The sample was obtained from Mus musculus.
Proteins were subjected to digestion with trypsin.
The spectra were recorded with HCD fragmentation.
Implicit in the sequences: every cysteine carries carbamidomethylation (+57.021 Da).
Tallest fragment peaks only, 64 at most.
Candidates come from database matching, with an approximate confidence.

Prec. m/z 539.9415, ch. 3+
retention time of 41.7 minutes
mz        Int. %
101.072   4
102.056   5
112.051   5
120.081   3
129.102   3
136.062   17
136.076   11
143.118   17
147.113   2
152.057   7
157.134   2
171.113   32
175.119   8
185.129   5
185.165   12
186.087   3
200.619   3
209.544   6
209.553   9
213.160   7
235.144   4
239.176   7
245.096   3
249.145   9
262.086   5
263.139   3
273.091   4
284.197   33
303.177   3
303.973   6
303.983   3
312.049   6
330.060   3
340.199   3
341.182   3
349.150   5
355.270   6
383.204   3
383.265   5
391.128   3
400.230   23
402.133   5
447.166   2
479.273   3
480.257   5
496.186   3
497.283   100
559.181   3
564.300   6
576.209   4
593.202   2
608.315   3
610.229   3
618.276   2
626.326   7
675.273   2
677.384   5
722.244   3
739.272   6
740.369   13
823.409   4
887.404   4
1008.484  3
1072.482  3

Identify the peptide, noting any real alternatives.
1) VALVYGQM[+15.9949]NEPPGAR [0.99]

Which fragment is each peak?
497.283 [y5], 284.197 [b3], 171.113 [b2], 400.230 [y4], 143.118 [a2], 740.369 [y7], 185.165 [int. LV-CO], 136.076 [Y immonium], 249.145 [y5++], 175.119 [y1], 213.160 [int. LV], 626.326 [y6], 355.270 [a4], 383.265 [b4], 102.056 [E immonium], 262.086 [int. M[+15.9949]N], 349.150 [int. YGQ], 480.257 [y5-NH3], 185.129 [int. AL], 101.072 [Q immonium], 823.409 [y8-CH4SO], 887.404 [y8], 235.144 [int. VY-CO], 391.128 [int. M[+15.9949]NE], 186.087 [int. GQ], 383.204 [y4-NH3], 608.315 [y6-H2O], 1008.484 [y10-CH4SO], 263.139 [int. VY], 496.186 [int. YGQM[+15.9949]], 1072.482 [y10], 303.177 [y3], 200.619 [y4++], 157.134 [int. AL-CO], 618.276 [y11++], 447.166 [int. GQM[+15.9949]N]